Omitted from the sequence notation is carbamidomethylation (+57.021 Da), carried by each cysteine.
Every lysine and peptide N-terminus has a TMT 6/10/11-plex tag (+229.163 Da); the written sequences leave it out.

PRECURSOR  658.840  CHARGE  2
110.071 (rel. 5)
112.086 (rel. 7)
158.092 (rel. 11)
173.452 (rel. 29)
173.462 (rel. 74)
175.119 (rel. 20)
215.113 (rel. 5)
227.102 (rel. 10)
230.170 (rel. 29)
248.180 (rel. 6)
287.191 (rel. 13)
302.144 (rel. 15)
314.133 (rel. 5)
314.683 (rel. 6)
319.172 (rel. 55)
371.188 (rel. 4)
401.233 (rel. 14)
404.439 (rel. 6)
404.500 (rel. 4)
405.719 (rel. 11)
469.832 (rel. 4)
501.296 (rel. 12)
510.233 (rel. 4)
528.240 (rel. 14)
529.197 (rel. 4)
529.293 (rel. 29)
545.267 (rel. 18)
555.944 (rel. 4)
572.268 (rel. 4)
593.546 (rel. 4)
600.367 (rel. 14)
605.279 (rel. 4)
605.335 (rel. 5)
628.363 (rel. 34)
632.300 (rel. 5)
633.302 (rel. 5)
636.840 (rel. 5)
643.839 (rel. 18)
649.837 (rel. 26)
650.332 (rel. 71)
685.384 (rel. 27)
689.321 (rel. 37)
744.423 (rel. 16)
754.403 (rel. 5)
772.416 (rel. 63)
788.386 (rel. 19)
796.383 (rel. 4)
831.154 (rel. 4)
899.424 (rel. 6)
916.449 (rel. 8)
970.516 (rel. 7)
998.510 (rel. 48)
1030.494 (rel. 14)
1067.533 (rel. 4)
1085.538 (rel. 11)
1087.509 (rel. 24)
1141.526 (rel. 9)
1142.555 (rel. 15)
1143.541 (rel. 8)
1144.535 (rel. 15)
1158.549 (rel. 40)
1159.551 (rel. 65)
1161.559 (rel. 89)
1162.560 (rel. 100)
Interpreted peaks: {"y1": 175.119, "y3": 319.172, "y5": 545.267, "y6": 632.300, "y7": 689.321, "y8": 788.386, "y9": 916.449, "y10": 1030.494, "b1": 287.191, "b2": 401.233, "b3": 529.293, "b4": 628.363, "b5": 685.384, "b6": 772.416, "b8": 998.510, "b9": 1085.538, "b10": 1142.555, "y1-NH3": 158.092, "y2-NH3": 215.113, "y3-NH3": 302.144, "y5-NH3": 528.240, "y9-NH3": 899.424, "b6-H2O": 754.403, "b9-H2O": 1067.533, "a3": 501.296, "a4": 600.367, "a6": 744.423, "a8": 970.516, "prec-H2O++": 649.837, "prec-NH3++": 650.332, "PE internal": 227.102, "SPE internal": 314.133, "immonium R-NH3": 112.086, "whole tag": 230.170}
Ranked matches:
1. GNQVGSPESGR	0.99
Monoisotopic mass: 1315.6683 Da
Share of listed intensity explained: 55%
Bond coverage: 9 of 10
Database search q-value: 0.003
Protein's organism: Homo sapiens
Residues whose order the peaks leave open: P7-E8

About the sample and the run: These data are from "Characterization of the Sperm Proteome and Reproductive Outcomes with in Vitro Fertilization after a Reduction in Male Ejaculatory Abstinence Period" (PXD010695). The sample derives from Homo sapiens. Recorded for this sample: material: sperm from semen; clinical group: normal. Digest: trypsin. Mass spectrometer: Orbitrap Fusion. Fragmentation method: HCD.